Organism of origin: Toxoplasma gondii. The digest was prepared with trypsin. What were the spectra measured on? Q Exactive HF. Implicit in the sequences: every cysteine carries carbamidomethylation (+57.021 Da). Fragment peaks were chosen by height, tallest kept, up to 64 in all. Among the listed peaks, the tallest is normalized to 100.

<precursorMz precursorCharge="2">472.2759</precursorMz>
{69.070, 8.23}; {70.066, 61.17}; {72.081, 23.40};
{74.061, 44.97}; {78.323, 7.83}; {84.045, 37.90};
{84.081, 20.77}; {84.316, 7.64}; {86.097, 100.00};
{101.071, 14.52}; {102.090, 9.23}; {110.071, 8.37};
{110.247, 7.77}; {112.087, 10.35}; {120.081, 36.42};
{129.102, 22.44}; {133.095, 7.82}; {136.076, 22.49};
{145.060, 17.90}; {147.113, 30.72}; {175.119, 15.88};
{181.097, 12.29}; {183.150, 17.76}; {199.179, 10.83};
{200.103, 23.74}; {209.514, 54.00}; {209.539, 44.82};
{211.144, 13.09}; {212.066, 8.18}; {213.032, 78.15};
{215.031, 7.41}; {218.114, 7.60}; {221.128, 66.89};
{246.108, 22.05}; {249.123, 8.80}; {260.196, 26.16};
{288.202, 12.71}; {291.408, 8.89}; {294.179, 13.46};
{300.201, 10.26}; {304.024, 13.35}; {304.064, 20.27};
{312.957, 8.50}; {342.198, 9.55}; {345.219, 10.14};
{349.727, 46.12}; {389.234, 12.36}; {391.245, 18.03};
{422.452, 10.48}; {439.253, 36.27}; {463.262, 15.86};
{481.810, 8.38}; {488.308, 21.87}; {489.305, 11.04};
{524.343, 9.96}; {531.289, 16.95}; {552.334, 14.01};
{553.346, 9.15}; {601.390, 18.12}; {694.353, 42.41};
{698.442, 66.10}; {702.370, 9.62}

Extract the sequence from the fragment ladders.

The precursor ion at m/z 472.2759 carries charge 2+, so its neutral mass is 942.537 Da.

We read the y series from the C-terminus, starting from water plus a proton (19.018):
y1 147.113: +128.095 = K
y2 260.196: +113.083 = L/I
y3 389.234: +129.038 = E
y4 488.308: +99.074 = V
y5 601.390: +113.082 = L/I
y6 698.442: +97.052 = P
What is left from the last y ion to MH+: 245.10 = perhaps M + N (order unknown)

b series, reading in from the N-terminus, initial value a proton (1.007):
b2 145.060: +144.053 = perhaps G + S (order unknown)
b3 246.108: +101.048 = T

Putting the steps together: [144.053]TPLVELK. This is not a full sequence. I and L are not distinguished.

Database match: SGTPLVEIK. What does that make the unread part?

Gap 144.053 -> SG (144.053)
The peptide's calculated mass is 942.539 Da.

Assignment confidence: 99%
Fragment annotation:
y1: 147.113
y2: 260.196
y3: 389.234
y4: 488.308
y5: 601.390
y6: 698.442
y6++: 349.727
b2: 145.060
b3: 246.108
y1-H2O: 129.102
y7-H2O++: 391.245
a3: 218.114
internal-PLVE: 439.253
internal-PLVEI: 552.334
imm P: 70.066
imm V: 72.081
imm T: 74.061
imm E-H2O: 84.045
imm K-NH3: 84.081
imm L/I: 86.097